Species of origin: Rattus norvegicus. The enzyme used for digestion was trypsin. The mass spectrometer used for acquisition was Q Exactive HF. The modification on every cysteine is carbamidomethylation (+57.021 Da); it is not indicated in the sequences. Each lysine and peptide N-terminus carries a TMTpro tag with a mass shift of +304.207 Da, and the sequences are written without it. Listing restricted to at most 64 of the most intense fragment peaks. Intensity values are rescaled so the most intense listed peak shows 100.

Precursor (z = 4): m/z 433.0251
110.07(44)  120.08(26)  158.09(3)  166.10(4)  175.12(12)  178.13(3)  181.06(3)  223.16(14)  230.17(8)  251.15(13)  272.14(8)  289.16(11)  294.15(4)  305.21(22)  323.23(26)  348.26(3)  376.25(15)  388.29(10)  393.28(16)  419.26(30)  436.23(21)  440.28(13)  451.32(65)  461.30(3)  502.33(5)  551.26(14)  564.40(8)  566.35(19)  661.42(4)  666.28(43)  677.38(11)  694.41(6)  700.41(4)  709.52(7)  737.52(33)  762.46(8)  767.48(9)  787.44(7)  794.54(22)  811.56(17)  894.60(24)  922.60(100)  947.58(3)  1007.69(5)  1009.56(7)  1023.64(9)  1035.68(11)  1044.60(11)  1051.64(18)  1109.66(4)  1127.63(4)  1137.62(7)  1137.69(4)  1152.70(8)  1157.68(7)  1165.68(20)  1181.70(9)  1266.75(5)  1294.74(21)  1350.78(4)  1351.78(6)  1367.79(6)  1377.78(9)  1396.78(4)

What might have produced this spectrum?
KGQENLK
Reliability: 0.99

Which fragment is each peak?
{"451.32": "y1", "564.40": "y2", "737.52": "b1", "794.54": "b2", "922.60": "b3", "1051.64": "b4", "1165.68": "b5", "661.42": "y3-NH3", "709.52": "a1", "894.60": "a3", "1023.64": "a4", "1137.69": "a5", "305.21": "intact tag"}

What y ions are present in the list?
y1 and y2.

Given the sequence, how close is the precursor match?
Computed m/z 433.0252, giving -0.2 ppm error.

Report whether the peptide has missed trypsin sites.
The enzyme failed to cut after K1, giving a count of 1.

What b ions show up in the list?
b1, b2, b3, b4 and b5.